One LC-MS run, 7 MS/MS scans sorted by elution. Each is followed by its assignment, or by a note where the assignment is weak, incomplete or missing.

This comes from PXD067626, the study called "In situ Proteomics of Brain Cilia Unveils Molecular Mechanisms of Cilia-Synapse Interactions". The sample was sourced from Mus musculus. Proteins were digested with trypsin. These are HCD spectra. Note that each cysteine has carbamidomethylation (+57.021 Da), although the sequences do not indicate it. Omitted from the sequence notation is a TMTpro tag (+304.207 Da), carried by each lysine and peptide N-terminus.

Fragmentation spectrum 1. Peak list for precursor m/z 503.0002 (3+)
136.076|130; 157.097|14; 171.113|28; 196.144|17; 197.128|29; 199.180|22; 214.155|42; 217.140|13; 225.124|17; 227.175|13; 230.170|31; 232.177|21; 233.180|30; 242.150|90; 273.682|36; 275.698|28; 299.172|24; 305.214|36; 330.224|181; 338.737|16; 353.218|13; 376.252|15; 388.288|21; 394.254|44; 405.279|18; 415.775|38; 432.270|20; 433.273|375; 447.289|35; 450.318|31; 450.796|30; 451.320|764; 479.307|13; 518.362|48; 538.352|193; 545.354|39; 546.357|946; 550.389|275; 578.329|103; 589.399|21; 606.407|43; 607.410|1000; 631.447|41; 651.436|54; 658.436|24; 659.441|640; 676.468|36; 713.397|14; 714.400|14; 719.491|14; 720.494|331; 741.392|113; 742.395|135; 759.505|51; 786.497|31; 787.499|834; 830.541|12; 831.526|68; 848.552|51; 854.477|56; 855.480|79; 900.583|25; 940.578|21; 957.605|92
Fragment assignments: y1 +K = 451.320, y2 +V = 550.389, y2^2 = 275.698, y3 +G = 607.410, y4 +I = 720.494, y5 +Q = 848.552, b1 +Q = 433.273, b2 +L = 546.357, b3 +L = 659.441, b4 +Q = 787.499, b5 +I = 900.583, b6 +G = 957.605, y3-H2O = 589.399, y5-NH3 = 831.526, b6-NH3 = 940.578, a1 = 405.279, a2 = 518.362, a3 = 631.447, a4 = 759.505, int. GV = 157.097, int. IG = 171.113, int. LL-CO = 199.180, int. LQ-CO = 214.155, int. LL = 227.175, int. LQ = 242.150, int. QIG = 299.172, whole tag = 305.214
First choice: QLLQIGVK (prob. 99%)
Molecular formula: C57[13C]14H125N13[15N]4O17
Intensity explained: 77%
Taxon: Mus musculus
Measured neutral mass: 1505.979 Da
Order not fixed by the main ion series: none

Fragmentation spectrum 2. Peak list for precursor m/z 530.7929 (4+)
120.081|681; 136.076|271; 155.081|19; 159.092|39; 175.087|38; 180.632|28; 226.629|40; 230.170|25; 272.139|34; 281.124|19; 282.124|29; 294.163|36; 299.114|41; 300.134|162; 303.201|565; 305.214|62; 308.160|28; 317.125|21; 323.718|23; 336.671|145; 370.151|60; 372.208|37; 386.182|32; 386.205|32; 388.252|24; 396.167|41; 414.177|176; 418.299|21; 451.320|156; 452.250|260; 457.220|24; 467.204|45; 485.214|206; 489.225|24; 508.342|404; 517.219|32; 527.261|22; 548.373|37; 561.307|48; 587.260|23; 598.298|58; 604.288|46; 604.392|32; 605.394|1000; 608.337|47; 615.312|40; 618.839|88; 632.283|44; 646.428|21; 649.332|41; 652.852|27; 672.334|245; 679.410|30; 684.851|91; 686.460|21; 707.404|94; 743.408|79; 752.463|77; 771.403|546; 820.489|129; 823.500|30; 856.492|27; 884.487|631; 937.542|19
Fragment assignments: y1 +K = 451.320, y2 +G = 508.342, y3 +P = 605.394, y3^2 = 303.201, y4 +F = 752.463, y5 +A = 823.500, y6 +N = 937.542, y8^2 +P(ox)W = 618.839, b1 +M(ox) = 452.250, b2 +Y = 615.312, b3 +G = 672.334, b4 +V = 771.403, b5 +L = 884.487, b3-CH4SO = 608.337, b4-CH4SO = 707.404, b5-CH4SO = 820.489, a4 = 743.408, a5 = 856.492, int. PG = 155.081, int. P(ox)W-CO = 272.139, int. P(ox)W = 300.134, int. P(ox)WN = 414.177, int. P(ox)WNA = 485.214, int. LP(ox)WN = 527.261, int. P(ox)WNAF = 632.283, Imm-F = 120.081, Imm-Y = 136.076, Imm-W = 159.092, whole tag = 305.214
First choice: M(ox)YGVLP(ox)WNAFPGK (prob. 45%); or M(ox)YGVLPW(ox)NAFPGK (prob. 30%)
The site of the modification is ambiguous.
Measured neutral mass: 2119.142 Da

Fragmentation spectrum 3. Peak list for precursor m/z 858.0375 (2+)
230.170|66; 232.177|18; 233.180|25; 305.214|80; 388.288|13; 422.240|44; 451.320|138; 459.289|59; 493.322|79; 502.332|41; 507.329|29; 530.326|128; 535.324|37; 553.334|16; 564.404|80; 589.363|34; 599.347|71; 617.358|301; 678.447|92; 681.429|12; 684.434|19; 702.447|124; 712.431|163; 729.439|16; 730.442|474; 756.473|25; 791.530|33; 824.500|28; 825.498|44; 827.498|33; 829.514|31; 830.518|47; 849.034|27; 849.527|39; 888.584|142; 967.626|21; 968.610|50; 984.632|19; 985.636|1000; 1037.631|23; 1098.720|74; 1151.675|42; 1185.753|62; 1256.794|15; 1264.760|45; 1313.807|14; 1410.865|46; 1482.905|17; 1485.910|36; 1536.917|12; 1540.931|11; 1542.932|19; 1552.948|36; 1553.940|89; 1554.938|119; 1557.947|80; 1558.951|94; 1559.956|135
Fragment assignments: y1 +K = 451.320, y2 +L = 564.404, y3 +N = 678.447, y4 +L = 791.530, y5 +P = 888.584, y6 +P = 985.636, y6^2 = 493.322, y7 +L = 1098.720, y8 +S = 1185.753, y9 +A = 1256.794, y10 +G = 1313.807, b2 +PG = 459.289, b3 +A = 530.326, b4 +S = 617.358, b5 +L = 730.442, b6 +P = 827.498, b8 +PL = 1037.631, b9 +N = 1151.675, b10 +L = 1264.760, y6-NH3 = 968.610, b4-H2O = 599.347, b5-H2O = 712.431, a3 = 502.332, a4 = 589.363, a5 = 702.447, precursor-H2O^2 = 849.034, precursor-NH3^2 = 849.527, int. PPLN = 422.240, int. PPLNL = 535.324, whole tag = 305.214
First choice: PGASLPPLNLK (prob. 99%)
Molecular formula: C67[13C]14H137N15[15N]4O20
Intensity explained: 76%
Measured neutral mass: 1714.060 Da
Order not fixed by the main ion series: none

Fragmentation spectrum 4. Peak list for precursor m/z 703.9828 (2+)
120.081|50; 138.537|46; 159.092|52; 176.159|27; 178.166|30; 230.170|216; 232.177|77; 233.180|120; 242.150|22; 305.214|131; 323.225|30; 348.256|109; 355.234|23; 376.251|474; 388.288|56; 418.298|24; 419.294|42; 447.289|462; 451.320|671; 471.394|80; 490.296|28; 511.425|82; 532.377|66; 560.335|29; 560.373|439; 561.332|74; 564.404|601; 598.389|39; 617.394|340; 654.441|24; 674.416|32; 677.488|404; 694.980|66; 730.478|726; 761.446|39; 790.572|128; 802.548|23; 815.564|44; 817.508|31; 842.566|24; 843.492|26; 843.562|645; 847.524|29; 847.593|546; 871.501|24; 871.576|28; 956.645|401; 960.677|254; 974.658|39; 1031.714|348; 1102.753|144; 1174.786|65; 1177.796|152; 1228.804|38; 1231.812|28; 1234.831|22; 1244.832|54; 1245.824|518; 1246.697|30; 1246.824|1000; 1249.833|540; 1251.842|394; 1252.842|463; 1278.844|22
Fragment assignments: y1 +K = 451.320, y2 +L = 564.404, y3 +I = 677.488, y4 +L = 790.572, y5 +G = 847.593, y6 +L = 960.677, y7 +A = 1031.714, b1 +A = 376.251, b2 +A = 447.289, b3 +L = 560.373, b4 +G = 617.394, b5 +L = 730.478, b6 +I = 843.562, b7 +L = 956.645, a1 = 348.256, a2 = 419.294, a3 = 532.377, a6 = 815.564, precursor-H2O^2 = 694.980, int. ALG = 242.150, int. ALGL = 355.234, whole tag = 305.214
First choice: AALGLILK (prob. 99%)
Molecular formula: C54[13C]14H121N11[15N]4O15
Intensity explained: 59%
Taxon: Mus musculus
Measured neutral mass: 1405.951 Da
Order not fixed by the main ion series: none

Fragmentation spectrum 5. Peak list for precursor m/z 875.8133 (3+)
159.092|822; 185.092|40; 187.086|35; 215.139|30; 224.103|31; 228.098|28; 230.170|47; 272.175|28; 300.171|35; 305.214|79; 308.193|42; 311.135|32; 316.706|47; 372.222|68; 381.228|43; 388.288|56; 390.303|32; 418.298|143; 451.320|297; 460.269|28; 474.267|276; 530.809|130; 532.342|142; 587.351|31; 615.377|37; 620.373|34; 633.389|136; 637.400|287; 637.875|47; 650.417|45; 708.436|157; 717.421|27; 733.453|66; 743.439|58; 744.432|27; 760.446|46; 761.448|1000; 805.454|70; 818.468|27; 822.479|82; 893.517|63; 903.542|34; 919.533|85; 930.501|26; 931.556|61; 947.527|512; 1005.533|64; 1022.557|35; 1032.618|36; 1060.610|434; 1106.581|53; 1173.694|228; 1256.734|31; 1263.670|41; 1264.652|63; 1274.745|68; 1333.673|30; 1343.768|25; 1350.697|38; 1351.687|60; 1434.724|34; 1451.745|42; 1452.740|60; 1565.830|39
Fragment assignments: no assignments
First choice: unidentified
Measured neutral mass: 2624.418 Da

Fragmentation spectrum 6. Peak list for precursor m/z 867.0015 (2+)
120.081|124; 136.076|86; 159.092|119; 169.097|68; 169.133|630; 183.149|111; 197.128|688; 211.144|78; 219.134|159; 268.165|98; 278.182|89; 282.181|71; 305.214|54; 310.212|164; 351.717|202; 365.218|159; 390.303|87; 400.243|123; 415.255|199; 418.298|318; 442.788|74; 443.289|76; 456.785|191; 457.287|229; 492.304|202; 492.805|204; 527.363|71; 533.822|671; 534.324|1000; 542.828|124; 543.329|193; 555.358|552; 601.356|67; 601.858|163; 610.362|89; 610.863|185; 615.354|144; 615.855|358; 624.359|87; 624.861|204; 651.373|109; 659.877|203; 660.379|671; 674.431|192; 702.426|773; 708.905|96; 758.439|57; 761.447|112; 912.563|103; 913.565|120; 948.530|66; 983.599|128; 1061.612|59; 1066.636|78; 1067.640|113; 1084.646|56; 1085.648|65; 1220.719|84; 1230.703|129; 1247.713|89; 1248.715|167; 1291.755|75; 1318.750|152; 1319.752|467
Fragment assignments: y2 +IS = 219.134, y4 +PV = 415.255, b1 +I = 418.298, b2 +H = 555.358, b3 +F = 702.426, b5 +PL = 912.563, b6 +A = 983.599, b6^2 = 492.304, b7 +T = 1084.646, b7^2 = 542.828, b8 +Y = 1247.713, b8^2 = 624.359, b9 +A = 1318.750, b9^2 = 659.877, b7-H2O = 1066.636, b7-H2O^2 = 533.822, b8-H2O^2 = 615.354, a1 = 390.303, a2 = 527.363, a3 = 674.431, int. APV = 268.165, int. PLA = 282.181, int. PVI = 310.212, Imm-F = 120.081, Imm-Y = 136.076, whole tag = 305.214, b6^2 isotope = 492.805, b7 isotope = 1085.648
First choice: IHFPLATYAPVIS (prob. 99%)
Molecular formula: C78[13C]7H130N16[15N]2O20
Intensity explained: 41%
Measured neutral mass: 1731.988 Da
Order not fixed by the main ion series: P4-L5, P10-V11, I12-S13

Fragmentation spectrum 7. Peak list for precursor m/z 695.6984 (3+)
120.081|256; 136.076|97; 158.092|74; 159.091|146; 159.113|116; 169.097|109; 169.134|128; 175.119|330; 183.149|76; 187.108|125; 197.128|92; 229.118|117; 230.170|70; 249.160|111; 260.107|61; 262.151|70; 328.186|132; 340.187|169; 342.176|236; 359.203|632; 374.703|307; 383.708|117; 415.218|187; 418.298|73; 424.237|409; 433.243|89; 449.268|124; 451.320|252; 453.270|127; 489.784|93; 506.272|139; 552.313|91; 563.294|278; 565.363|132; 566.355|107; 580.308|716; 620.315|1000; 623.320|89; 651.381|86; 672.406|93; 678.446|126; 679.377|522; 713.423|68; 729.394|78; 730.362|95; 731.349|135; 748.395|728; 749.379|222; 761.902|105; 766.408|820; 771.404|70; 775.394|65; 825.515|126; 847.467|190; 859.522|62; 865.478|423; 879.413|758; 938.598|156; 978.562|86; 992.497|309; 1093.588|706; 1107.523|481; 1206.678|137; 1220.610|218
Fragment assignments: y1 +R = 175.119, y2 +S = 262.151, y3 +P = 359.203, y4 +F = 506.272, y5 +G = 563.294, y6 +G = 620.315, y8 +MQ = 879.413, y9 +L = 992.497, y10 +D = 1107.523, y11 +L = 1220.610, b2 +SG = 449.268, b3 +M = 580.308, b4 +V = 679.377, b5 +S = 766.408, b6 +V = 865.478, b7 +L = 978.562, b8 +D = 1093.588, b9 +L = 1206.678, y1-NH3 = 158.092, y3-NH3 = 342.176, y7-H2O = 730.362, y7-NH3 = 731.349, b5-H2O = 748.395, b6-H2O = 847.467, a3 = 552.313, a4 = 651.381, int. VS-CO = 159.113, int. VS-H2O = 169.097, int. VS = 187.108, int. LD = 229.118, int. MQ = 260.107, int. VLD = 328.186, int. SVLD = 415.218, Imm-F = 120.081
First choice: SGMVSVLDLMQGGFPSR (prob. 99%)
Molecular formula: C84[13C]7H150N22[15N]2O27S2
Intensity explained: 73%
Taxon: Mus musculus
Measured neutral mass: 2084.073 Da
Order not fixed by the main ion series: S1-G2, M10-Q11